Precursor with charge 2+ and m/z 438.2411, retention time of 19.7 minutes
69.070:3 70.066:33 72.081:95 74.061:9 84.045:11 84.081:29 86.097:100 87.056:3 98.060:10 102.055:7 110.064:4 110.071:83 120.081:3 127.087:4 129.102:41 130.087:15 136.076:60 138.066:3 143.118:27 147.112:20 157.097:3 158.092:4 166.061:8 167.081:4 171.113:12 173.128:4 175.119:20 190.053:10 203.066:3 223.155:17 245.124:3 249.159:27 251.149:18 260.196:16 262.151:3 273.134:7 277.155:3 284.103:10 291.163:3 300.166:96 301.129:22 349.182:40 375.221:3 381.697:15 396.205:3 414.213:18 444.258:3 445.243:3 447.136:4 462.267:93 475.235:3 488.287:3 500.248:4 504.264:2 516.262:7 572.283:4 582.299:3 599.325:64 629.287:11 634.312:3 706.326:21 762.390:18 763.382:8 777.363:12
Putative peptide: IYHLSSR
Estimated probability: 99%
Close rivals: -
PTMs: none; Elemental formula: C39H62N12O11; Calculated mass: 874.4661 Da; Mass error: +1.8 ppm; Explained intensity: 61%; Bonds covered: 6 of 6; Protein match: Phosphatidylinositol transfer protein N-terminal domain-containing protein (MEDL_17288, A0A8S3R4W8); Protein positions: 79-85; Organism: Mytilus edulis; Neutral mass: 874.468 Da
Peaks accounted for:
175.12	y1
262.15	y2
349.18	y3
462.27	y4
599.33	y5
300.17	y5++
762.39	y6
381.70	y6++
277.16	b2
414.21	b3
158.09	y1-NH3
245.12	y2-NH3
444.26	y4-H2O
445.24	y4-NH3
582.30	y5-NH3
291.16	y5-H2O++
396.21	b3-H2O
249.16	a2
223.16	HL-CO internal
251.15	HL internal
273.13	YH-CO internal
301.13	YH internal
86.10	imm(L/I)
110.07	imm(H)
136.08	imm(Y)
Apparently also in the isolation window: VASDEDLK, charge 2, m/z 438.72; its peaks: y1 147.11, b2 171.11, y2 260.20, y3 375.22, y4 504.26, y6 706.33, y7 777.36

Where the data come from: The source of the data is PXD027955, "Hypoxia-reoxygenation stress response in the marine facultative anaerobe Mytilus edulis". The material is from Mytilus edulis. Sample conditions: material: digestive gland mitochondria; extract: phosphoprotein enrichment; treatment: normoxic control. For digestion, trypsin was used. The experiment used Q Exactive as its mass spectrometer.